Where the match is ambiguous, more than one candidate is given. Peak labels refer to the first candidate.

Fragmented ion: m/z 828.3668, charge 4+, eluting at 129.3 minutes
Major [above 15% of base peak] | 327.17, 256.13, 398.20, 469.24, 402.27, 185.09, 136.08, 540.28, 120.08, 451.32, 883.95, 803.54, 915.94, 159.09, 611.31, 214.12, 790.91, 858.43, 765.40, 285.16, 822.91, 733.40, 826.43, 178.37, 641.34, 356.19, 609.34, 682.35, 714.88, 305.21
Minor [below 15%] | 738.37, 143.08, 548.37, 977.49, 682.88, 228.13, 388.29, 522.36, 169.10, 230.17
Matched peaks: immonium F at 120.08, internal-AA at 143.08, immonium W at 159.09, b2 at 185.09, internal-AAA at 214.12, a3 at 228.13, b3 at 256.13, internal-AAAA at 285.16, tag ion at 305.21, b4 at 327.17, b5 at 398.20, y4++ at 402.27, y1 at 451.32, b6 at 469.24, b7 at 540.28, y8-CH4SO++ at 609.34, b8 at 611.31, y8++ at 641.34, b9 at 682.35, y9-CH4SO++ at 682.88, y9++ at 714.88, y10-CH4SO++ at 733.40, y10++ at 765.40, y11-CH4SO++ at 790.91, y4 at 803.54, y11++ at 822.91, y12-CH4SO++ at 826.43, y12++ at 858.43, y13-CH4SO++ at 883.95, y13++ at 915.94
Hits:
#1 [+42.0106]-AAAAAAAAAAGDS[+79.9663]DSWDADTFSM[+15.9949]EDPVRK[+304.2071]: toss-up
#2 [+42.0106]-AAAAAAAAAAGDSDS[+79.9663]WDADTFSM[+15.9949]EDPVRK[+304.2071]: toss-up
Localization is not certain.

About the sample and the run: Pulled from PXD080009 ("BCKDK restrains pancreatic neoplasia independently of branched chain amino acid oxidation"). The biological material was derived from Mus musculus. Pancreas ground under liquid nitrogen, lysed with SDC, S-trap tryptic digestion, TMTpro 16-plex labelling, Fe-NTA phosphopeptide enrichment, nanoLC Orbitrap Fusion Lumos with FAIMS, DDA hrMS2. Sample conditions: material: pancreas tissue; extract: phosphopeptide enrichment (Fe-NTA). The proteins underwent trypsin digestion. Peptides were fragmented with HCD and the spectra were recorded on Orbitrap Fusion Lumos.